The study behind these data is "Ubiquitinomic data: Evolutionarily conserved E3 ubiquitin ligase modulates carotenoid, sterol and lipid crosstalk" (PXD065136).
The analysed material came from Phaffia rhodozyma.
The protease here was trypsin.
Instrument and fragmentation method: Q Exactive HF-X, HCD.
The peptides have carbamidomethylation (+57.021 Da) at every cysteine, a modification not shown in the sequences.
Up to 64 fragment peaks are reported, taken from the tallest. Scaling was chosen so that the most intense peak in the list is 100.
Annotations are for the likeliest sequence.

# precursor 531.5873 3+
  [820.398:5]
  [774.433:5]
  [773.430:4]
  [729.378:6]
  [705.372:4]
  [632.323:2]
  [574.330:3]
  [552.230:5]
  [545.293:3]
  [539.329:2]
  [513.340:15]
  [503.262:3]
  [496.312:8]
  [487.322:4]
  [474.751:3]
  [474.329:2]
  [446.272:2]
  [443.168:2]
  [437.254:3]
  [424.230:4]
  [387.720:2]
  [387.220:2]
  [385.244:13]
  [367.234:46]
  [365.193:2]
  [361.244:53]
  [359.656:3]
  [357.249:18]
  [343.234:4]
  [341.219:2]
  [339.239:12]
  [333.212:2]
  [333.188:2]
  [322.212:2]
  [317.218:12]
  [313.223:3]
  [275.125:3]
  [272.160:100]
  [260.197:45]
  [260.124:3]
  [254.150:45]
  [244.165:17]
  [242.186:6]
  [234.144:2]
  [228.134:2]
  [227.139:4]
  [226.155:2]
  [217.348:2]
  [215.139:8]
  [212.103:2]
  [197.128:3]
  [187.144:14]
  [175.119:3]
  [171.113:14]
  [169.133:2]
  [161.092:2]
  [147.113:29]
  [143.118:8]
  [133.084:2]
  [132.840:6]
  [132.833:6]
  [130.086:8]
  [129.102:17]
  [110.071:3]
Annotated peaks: 147.113 is y1, 234.144 is y2, 333.212 is y3, 545.293 is y5, 632.323 is y6, 729.378 is y7, 365.193 is y7^2, 275.125 is b2, 552.230 is b4, 129.102 is y1-H2O, 130.086 is y1-NH3, 110.071 is Imm-H
Peptide matches:
* HHYNPNTPSPDVSK (highly likely)
Formula: C69H101N21O23
Protein match: GTP-binding ADP-ribosylation factor-like protein yARL3 (A0A0F7SJ86)
Stretches of unproven order: Y3-N4, P5-T7, P10-D11